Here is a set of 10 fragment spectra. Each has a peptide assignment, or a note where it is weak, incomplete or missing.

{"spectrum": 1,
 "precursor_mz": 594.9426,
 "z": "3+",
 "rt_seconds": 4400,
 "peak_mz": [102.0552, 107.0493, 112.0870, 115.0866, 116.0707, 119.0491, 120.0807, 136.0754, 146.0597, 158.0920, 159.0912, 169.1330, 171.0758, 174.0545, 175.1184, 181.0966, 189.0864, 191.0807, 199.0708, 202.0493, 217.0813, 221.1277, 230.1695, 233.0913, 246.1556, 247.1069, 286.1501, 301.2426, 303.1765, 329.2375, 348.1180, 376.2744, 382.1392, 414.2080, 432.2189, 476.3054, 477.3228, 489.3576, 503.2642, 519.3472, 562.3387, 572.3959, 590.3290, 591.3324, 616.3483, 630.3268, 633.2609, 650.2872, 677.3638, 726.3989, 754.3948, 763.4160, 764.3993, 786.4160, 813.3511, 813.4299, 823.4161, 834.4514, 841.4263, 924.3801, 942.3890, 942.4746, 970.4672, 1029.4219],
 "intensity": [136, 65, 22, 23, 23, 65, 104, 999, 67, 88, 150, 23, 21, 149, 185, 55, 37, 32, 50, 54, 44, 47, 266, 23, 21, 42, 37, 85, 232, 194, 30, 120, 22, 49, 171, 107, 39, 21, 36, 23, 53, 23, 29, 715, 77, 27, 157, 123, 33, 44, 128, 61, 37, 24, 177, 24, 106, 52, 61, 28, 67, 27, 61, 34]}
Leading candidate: (+229.16)-VFDYSEYW(+31.99)EGAR (prob. 90%)
Matched intensity: 78%; Order taken from the database: none
Labelled peaks: 102.0552: E immonium; 112.0870: R-NH3 immonium; 120.0807: F immonium; 136.0754: Y immonium; 158.0920: y1-NH3; 159.0912: W immonium; 175.1184: y1; 189.0864: int SE-CO; 199.0708: int SE-H2O; 217.0813: int SE; 230.1695: whole tag; 246.1556: y2; 286.1501: y3-NH3; 301.2426: a1; 303.1765: y3; 329.2375: b1; 348.1180: int W(+31.99)E; 382.1392: int YW(+31.99); 414.2080: y4-H2O; 432.2189: y4; 476.3054: b2; 591.3324: b3; 633.2609: y5-NH3; 650.2872: y5; 726.3989: a4; 754.3948: b4; 813.3511: y6; 813.4299: a5; 823.4161: b5-H2O; 841.4263: b5; 924.3801: y7-H2O; 942.3890: y7; 942.4746: a6; 970.4672: b6; 1029.4219: y8

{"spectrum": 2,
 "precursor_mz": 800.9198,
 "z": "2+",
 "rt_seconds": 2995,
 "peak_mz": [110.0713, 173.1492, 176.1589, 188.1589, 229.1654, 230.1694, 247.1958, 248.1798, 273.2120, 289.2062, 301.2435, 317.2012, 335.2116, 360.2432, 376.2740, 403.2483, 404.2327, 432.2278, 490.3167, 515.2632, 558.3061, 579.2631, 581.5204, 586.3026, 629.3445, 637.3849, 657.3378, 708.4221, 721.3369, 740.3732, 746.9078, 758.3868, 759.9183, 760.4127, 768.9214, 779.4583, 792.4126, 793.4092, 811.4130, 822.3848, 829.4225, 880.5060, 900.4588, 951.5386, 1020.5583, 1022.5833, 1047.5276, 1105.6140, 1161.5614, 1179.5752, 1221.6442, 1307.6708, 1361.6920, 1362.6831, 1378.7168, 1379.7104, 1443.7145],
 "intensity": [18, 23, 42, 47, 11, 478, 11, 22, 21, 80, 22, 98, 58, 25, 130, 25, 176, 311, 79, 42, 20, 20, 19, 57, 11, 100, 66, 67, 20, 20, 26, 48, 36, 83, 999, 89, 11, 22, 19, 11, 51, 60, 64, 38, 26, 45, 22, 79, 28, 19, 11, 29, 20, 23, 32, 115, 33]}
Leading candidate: (+229.16)-SN(+0.98)M(+15.99)AATAAFNK(+229.16) (prob. 99%)
Matched intensity: 78%; Order taken from the database: none
Labelled peaks: 230.1694: whole tag; 289.2062: a1; 317.2012: b1; 376.2740: y1; 404.2327: a2; 432.2278: b2; 490.3167: y2; 515.2632: b3-CH4SO; 579.2631: b3; 586.3026: b4-CH4SO; 637.3849: y3; 657.3378: b5-CH4SO; 708.4221: y4; 721.3369: b5; 758.3868: b6-CH4SO; 768.9214: parent-CH4SO(2+); 779.4583: y5; 792.4126: parent-NH3(2+); 822.3848: b6; 829.4225: b7-CH4SO; 880.5060: y6; 900.4588: b8-CH4SO; 951.5386: y7; 1022.5833: y8; 1047.5276: b9-CH4SO; 1105.6140: y9-CH4SO

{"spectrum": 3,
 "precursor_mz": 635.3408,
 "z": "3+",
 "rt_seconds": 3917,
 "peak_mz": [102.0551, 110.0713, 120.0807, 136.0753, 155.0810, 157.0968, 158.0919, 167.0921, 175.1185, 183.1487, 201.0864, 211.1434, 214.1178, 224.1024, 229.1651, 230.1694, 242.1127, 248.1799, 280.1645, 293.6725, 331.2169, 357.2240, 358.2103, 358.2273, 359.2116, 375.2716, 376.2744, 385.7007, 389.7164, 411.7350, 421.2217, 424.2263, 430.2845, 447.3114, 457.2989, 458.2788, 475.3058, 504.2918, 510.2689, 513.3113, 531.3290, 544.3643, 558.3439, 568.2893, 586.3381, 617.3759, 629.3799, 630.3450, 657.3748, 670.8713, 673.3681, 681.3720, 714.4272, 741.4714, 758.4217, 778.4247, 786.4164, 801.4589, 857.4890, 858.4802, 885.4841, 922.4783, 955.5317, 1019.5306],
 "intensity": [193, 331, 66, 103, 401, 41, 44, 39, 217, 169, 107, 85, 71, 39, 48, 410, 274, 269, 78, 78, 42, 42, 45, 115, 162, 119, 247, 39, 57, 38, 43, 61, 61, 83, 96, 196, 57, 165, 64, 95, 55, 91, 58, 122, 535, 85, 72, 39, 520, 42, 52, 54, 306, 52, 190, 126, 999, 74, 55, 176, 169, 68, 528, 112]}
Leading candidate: (+229.16)-Q(+0.98)VQAEVPGSPIFVM(+15.99)R (prob. 95%)
Matched intensity: 68%; Protein match: Acetyl-CoA carboxylase 1 (Acaca, Q5SWU9); Organism: Mus musculus; Order taken from the database: G8-S9, V13-M14
Labelled peaks: 102.0551: E immonium; 120.0807: F immonium; 158.0919: y1-NH3; 175.1185: y1; 224.1024: int PGS-H2O; 230.1694: whole tag; 242.1127: int PGS; 331.2169: a1; 357.2240: y3-CH4SO; 358.2103: int PIF; 359.2116: b1; 389.7164: y6(2+); 421.2217: y3; 424.2263: y7-H2O(2+); 430.2845: a2; 458.2788: b2; 504.2918: y4-CH4SO; 510.2689: y9(2+); 558.3439: a3; 568.2893: y4; 586.3381: b3; 617.3759: y5-CH4SO; 629.3799: a4; 657.3748: b4; 681.3720: y5; 714.4272: y6-CH4SO; 758.4217: a5; 778.4247: y6; 786.4164: b5; 801.4589: y7-CH4SO; 857.4890: a6; 858.4802: y8-CH4SO; 885.4841: b6; 922.4783: y8; 955.5317: y9-CH4SO; 1019.5306: y9

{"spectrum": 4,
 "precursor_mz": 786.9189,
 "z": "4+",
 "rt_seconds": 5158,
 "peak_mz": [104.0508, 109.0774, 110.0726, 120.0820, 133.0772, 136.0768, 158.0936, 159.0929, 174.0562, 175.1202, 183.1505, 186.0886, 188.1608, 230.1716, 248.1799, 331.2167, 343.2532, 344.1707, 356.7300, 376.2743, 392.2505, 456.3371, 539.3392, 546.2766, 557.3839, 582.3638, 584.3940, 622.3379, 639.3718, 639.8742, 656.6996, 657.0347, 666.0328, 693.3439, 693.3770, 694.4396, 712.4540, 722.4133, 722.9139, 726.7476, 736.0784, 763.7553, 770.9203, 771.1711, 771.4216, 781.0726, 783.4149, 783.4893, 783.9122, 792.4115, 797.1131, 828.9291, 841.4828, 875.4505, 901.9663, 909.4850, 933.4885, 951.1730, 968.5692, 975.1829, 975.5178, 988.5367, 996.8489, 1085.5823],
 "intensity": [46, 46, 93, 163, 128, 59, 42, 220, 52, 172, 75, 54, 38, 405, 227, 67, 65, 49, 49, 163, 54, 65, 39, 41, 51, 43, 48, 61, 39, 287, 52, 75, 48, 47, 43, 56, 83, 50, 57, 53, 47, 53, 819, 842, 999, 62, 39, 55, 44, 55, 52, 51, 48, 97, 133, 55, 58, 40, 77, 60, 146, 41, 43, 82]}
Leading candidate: (+229.16)-TYQAIK(+229.16)DFN(+0.98)REGLPLM(+15.99)VFANWR (prob. 80%) or (+229.16)-TYQAIK(+229.16)DFNREGLPLM(+15.99)VFANWR selected as M+1 (prob. 10%)
A deamidated peptide is hard to tell from a heavier isotope of the unmodified one.
Protein match: Acetyl-CoA carboxylase 1 (Acaca, Q5SWU9); Organism: Mus musculus
Labelled peaks under the best match: 104.0508: M immonium; 120.0820: F immonium; 136.0768: Y immonium; 158.0936: y1-NH3; 159.0929: W immonium; 175.1202: y1; 230.1716: whole tag; 331.2167: b1; 344.1707: y2-NH3; 546.2766: y4; 582.3638: b6(2+); 622.3379: b3; 639.8742: b7(2+); 666.0328: b13(3+); 693.3439: y5; 693.3770: b4; 736.0784: b15(3+); 770.9203: b9(2+); 771.4216: b9(2+) iso1; 792.4115: y6; 875.4505: y7-CH4SO; 933.4885: b12-NH3(2+); 988.5367: y8-CH4SO; 1085.5823: y9-CH4SO

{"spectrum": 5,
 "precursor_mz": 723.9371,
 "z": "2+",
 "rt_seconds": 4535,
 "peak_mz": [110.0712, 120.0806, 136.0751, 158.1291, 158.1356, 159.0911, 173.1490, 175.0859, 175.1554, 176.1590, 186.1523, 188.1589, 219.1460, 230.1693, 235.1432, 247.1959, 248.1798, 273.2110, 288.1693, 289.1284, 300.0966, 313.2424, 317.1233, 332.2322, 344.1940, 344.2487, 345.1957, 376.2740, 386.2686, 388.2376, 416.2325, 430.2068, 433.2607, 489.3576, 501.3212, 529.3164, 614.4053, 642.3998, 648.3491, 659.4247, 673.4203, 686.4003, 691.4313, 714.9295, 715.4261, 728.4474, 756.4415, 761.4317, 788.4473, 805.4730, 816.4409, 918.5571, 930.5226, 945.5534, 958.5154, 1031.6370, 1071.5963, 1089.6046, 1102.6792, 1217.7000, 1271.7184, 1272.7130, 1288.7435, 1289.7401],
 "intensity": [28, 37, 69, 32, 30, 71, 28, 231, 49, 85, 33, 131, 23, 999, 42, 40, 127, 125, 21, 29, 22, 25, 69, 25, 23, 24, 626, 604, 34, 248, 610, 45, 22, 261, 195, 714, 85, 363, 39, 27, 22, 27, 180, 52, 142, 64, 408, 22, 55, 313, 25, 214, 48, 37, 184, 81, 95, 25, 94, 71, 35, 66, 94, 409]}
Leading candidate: (+229.16)-DALLNW(+15.99)LK(+229.16) (prob. 90%)
Matched intensity: 76%; Order taken from the database: none
Labelled peaks: 159.0911: W immonium; 230.1693: whole tag; 289.1284: int NW(+15.99)-CO; 317.1233: int NW(+15.99); 345.1957: b1; 376.2740: y1; 388.2376: a2; 416.2325: b2; 430.2068: int LNW(+15.99); 489.3576: y2; 501.3212: a3; 529.3164: b3; 614.4053: a4; 642.3998: b4; 673.4203: y3-H2O; 691.4313: y3; 714.9295: parent-H2O(2+); 715.4261: parent-NH3(2+); 728.4474: a5; 756.4415: b5; 788.4473: y4-NH3; 805.4730: y4; 918.5571: y5; 930.5226: a6; 958.5154: b6; 1031.6370: y6; 1071.5963: b7; 1102.6792: y7

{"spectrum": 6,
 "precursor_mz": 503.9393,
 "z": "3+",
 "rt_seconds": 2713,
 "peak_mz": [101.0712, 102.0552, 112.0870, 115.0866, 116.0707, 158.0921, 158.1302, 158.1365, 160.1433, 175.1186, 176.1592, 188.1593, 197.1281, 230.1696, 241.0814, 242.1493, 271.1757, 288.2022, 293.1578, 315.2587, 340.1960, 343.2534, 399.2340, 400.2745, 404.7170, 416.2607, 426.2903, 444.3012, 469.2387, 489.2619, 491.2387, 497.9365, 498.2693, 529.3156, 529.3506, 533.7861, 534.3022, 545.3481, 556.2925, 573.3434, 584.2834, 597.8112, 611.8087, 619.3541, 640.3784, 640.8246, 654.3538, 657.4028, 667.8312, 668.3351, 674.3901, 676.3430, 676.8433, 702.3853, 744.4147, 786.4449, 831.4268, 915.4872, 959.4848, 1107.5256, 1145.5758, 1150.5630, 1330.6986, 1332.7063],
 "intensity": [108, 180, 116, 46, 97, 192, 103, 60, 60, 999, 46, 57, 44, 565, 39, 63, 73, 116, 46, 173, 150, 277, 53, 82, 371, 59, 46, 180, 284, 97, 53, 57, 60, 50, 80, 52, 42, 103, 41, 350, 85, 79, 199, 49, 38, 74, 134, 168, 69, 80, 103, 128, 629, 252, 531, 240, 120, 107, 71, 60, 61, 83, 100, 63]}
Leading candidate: no peptide assigned

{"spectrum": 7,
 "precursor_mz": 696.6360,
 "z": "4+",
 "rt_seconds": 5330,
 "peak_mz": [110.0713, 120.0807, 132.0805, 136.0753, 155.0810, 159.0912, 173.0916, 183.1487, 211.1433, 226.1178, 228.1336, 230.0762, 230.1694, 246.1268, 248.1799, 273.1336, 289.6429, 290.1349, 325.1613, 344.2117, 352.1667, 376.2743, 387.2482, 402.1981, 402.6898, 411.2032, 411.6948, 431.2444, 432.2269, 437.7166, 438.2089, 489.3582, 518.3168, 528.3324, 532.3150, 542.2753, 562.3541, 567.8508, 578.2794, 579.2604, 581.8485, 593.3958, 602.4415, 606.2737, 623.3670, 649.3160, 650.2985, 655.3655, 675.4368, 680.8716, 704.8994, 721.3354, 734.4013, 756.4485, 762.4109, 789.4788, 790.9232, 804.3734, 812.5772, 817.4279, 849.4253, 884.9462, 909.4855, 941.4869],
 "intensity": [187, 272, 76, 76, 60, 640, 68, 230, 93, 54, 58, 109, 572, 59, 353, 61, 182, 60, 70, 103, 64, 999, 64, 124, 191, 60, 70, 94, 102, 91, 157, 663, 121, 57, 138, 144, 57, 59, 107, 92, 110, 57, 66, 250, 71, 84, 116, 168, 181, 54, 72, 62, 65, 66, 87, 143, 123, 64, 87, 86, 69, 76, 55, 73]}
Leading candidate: (+229.16)-SN(+0.98)M(+15.99)AATAAFNK(+229.16)DALLNWLK(+229.16) (prob. 80%) or (+229.16)-SNM(+15.99)AATAAFN(+0.98)K(+229.16)DALLNWLK(+229.16) (prob. 5%)
Positional isomers that this scan does not fully resolve.
Labelled peaks under the best match: 120.0807: F immonium; 159.0912: W immonium; 230.1694: whole tag; 376.2743: y1; 432.2269: b2; 489.3582: y2; 579.2604: b3; 650.2985: b4; 675.4368: y3; 721.3354: b5; 734.4013: int FNK(+229.16)D; 789.4788: y4; 804.3734: b6-H2O; 849.4253: b12(2+); 884.9462: b13(2+); 941.4869: b14(2+)

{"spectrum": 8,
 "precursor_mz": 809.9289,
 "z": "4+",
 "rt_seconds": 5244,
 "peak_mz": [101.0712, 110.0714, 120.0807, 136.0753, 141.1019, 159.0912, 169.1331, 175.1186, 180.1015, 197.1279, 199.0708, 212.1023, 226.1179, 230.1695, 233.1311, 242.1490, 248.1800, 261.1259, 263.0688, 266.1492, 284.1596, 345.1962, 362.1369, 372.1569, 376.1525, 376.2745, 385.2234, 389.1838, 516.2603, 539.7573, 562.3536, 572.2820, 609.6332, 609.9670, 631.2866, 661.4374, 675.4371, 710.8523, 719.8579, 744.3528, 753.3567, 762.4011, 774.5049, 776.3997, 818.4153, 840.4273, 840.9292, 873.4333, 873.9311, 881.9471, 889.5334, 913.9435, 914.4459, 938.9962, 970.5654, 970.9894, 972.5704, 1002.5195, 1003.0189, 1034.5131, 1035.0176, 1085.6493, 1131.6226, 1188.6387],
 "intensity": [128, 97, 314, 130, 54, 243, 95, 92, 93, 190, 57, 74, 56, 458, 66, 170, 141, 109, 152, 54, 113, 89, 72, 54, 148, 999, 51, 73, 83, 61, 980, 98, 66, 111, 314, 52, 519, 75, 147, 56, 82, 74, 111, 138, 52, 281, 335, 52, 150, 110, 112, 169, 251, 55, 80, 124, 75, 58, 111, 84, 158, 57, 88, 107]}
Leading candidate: (+229.16)-NGDDLRQDMLTLQMIQLMDVLWK(+229.16) selected as M+2 (prob. 75%) or (+229.16)-NGDDLRQDMLTLQMIQ(+0.98)LMDVLWK(+229.16) selected as M+1 (prob. 5%) or (+229.16)-NGDDLRQDMLTLQ(+0.98)MIQLMDVLWK(+229.16) selected as M+1 (prob. 5%)
A deamidated peptide is hard to tell from a heavier isotope of the unmodified one.
Labelled peaks under the best match: 101.0712: Q immonium; 159.0912: W immonium; 230.1695: whole tag; 376.2745: y1; 516.2603: b3; 562.3536: y2; 572.2820: b8(2+); 631.2866: b4; 675.4371: y3; 774.5049: y4; 889.5334: y5

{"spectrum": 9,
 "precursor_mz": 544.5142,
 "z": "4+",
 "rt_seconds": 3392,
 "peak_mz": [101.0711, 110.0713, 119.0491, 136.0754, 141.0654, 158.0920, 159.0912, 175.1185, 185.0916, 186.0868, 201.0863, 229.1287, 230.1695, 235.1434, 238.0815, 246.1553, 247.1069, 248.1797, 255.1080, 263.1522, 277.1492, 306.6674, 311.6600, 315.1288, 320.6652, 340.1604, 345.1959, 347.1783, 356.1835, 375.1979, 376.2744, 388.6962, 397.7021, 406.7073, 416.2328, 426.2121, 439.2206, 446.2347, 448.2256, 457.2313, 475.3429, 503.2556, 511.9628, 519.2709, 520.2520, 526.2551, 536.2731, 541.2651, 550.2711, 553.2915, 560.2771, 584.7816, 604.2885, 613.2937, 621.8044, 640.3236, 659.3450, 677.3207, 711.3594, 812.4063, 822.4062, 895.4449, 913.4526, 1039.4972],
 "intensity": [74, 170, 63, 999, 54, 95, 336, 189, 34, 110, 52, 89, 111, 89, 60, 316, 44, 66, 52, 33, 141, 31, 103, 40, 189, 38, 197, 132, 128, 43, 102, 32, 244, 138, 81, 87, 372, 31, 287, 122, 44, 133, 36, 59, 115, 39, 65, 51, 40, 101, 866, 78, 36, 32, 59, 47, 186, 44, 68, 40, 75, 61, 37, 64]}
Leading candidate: (+229.16)-N(-17.03)AHSATTWSGQYVGGAEAR (prob. 70%)
Labelled peaks: 101.0711: Q immonium; 110.0713: H immonium; 136.0754: Y immonium; 158.0920: y1-NH3; 159.0912: W immonium; 175.1185: y1; 186.0868: int GQ; 201.0863: int AE; 229.1287: y2-NH3; 230.1695: whole tag; 246.1553: y2; 311.6600: b4(2+); 315.1288: int GGAE; 347.1783: b5(2+); 375.1979: y3; 388.6962: b6-H2O(2+); 397.7021: b6(2+); 439.2206: b7-H2O(2+); 446.2347: y4; 448.2256: b7(2+); 503.2556: y5; 541.2651: b8(2+); 560.2771: y6; 584.7816: b9(2+); 604.2885: b10-H2O(2+); 613.2937: b10(2+); 659.3450: y7; 677.3207: b11(2+); 822.4062: y8; 895.4449: b7

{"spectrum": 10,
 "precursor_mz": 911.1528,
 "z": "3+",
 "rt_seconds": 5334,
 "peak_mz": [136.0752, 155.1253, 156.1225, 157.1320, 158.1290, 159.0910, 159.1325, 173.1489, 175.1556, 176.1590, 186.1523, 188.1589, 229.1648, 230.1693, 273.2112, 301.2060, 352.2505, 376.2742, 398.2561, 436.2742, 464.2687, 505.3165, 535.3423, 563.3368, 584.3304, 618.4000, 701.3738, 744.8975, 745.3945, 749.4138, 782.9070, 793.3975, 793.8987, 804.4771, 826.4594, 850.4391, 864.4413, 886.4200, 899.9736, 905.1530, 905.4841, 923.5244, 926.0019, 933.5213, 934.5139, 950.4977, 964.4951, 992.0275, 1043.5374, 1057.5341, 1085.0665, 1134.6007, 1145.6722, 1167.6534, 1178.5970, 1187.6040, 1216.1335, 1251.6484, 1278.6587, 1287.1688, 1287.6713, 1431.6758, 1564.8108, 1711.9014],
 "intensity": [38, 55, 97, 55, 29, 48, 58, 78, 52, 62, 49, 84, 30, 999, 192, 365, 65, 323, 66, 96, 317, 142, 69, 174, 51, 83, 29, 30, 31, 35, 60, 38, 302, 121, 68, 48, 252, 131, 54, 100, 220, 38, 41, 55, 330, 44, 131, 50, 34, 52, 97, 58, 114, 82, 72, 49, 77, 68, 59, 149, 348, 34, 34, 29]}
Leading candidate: not identified

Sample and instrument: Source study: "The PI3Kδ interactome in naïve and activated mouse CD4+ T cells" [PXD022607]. Biological source: Mus musculus. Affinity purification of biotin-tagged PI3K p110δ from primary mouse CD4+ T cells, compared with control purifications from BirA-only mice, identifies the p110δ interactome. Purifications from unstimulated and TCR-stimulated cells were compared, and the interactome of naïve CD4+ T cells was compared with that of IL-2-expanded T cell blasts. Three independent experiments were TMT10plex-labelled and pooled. Conditions of this sample: material: CD4+ T cell blasts; extract: streptavidin affinity purification; mixed: p110δ-AviTag vs control pull-down, unstimulated vs TCR-stimulated. For digestion, trypsin was used. Run on Q Exactive Plus, fragmented with HCD.